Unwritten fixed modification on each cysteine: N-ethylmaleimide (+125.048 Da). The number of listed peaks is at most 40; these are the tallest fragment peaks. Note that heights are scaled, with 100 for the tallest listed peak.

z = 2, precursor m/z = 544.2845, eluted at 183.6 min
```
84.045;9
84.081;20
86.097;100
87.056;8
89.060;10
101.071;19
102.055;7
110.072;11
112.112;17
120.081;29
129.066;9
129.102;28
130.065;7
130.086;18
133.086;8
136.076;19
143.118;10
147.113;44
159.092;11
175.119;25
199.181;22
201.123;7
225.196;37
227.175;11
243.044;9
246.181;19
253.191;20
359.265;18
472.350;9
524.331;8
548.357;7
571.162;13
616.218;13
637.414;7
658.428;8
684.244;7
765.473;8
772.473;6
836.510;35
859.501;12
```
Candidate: CSNWIIVK
Probability: 0.99
Could also be: nothing close
Mods: only the fixed ones; Elemental formula: C50H78N12O13S; Calculated monoisotopic mass: 1086.5532 Da; Precursor error: +1.1 ppm; Matched intensity: 46%; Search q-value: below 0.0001; Protein: Lethal (3) 80Fj, isoform A (l(3)80Fj, Q7PLL6); Location: 326-333; Species: Drosophila melanogaster; Measured neutral mass: 1086.554 Da; Residues whose order the peaks leave open: none
Labelled peaks:
```
84.045;9 "none"
84.081;20 "K-NH3 immonium"
86.097;100 "L/I immonium"
87.056;8 "N immonium"
89.060;10 "none"
101.071;19 "none"
102.055;7 "none"
110.072;11 "none"
112.112;17 "none"
120.081;29 "none"
129.066;9 "none"
129.102;28 "y1-H2O"
130.065;7 "none"
130.086;18 "y1-NH3"
133.086;8 "none"
136.076;19 "none"
143.118;10 "none"
147.113;44 "y1"
159.092;11 "W immonium"
175.119;25 "none"
199.181;22 "none"
201.123;7 "none"
225.196;37 "none"
227.175;11 "none"
243.044;9 "none"
246.181;19 "y2"
253.191;20 "none"
359.265;18 "y3"
472.350;9 "y4"
524.331;8 "none"
548.357;7 "none"
571.162;13 "none"
616.218;13 "b4"
637.414;7 "none"
658.428;8 "y5"
684.244;7 "none"
765.473;8 "none"
772.473;6 "y6"
836.510;35 "none"
859.501;12 "y7"
```

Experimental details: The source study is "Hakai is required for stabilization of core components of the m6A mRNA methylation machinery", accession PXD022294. The biological material was derived from Drosophila melanogaster. Recorded for this sample: strain: S2R+; material: cells; genotype: control knockdown (lacZ dsRNA). The proteins underwent trypsin digestion. Acquisition: HCD on Q Exactive Plus.